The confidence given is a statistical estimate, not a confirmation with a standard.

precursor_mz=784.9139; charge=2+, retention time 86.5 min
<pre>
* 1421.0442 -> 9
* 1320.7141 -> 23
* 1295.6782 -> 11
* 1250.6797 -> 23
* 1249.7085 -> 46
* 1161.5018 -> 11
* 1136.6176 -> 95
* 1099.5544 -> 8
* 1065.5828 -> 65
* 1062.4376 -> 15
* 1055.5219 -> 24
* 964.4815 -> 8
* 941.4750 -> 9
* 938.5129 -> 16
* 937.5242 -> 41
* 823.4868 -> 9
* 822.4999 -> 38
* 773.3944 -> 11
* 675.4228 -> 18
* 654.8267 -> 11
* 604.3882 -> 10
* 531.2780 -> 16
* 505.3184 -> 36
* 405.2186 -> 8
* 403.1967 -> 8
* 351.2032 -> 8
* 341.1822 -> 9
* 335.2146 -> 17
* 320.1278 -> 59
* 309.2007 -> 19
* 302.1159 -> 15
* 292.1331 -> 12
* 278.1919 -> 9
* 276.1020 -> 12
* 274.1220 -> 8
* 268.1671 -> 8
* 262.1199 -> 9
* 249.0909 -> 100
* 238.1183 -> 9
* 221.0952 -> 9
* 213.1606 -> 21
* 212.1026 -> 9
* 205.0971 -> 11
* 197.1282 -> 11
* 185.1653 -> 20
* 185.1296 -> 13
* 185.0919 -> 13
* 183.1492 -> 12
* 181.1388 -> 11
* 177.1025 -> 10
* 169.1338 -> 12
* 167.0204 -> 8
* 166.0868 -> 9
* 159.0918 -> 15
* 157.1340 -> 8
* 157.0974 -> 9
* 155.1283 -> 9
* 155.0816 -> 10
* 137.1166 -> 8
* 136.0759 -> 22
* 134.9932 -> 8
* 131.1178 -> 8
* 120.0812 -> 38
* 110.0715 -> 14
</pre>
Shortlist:
- M(+15.99)TALAQDFAVGLGPR(+6.02) (high)
Mods: oxidation on M1 and a heavy SILAC label on R15
Theoretical neutral mass: 1567.8124 Da
Intensity explained: 58%
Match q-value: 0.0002
From protein: Carnitine O-palmitoyltransferase 1, liver isoform (CPT1A, P50416)
Residues: 202-216
Taxon: Homo sapiens
Order taken from the database: M1-T2, G11-L12
Fragment annotation:
181.1388  y1
278.1919  y2
335.2146  y3
505.3184  y5
604.3882  y6
675.4228  y7
822.4999  y8
937.5242  y9
1065.5828  y10
1136.6176  y11
1249.7085  y12
249.0909  b2
320.1278  b3
185.0919  b2-CH4SO
302.1159  b3-H2O
221.0952  a2
292.1331  a3
155.0816  int(GP)
157.0974  int(VG)
157.1340  int(AL-CO)
185.1296  int(AL)
268.1671  int(LGP)
120.0812  immonium F

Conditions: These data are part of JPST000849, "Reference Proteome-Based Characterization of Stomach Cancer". Organism(s): Homo sapiens. The sample: strain: SNU-1; material: cells; health: stomach cancer; fraction: fraction 7. Protein cleavage by trypsin. Instrument = Q Exactive; fragmentation = HCD.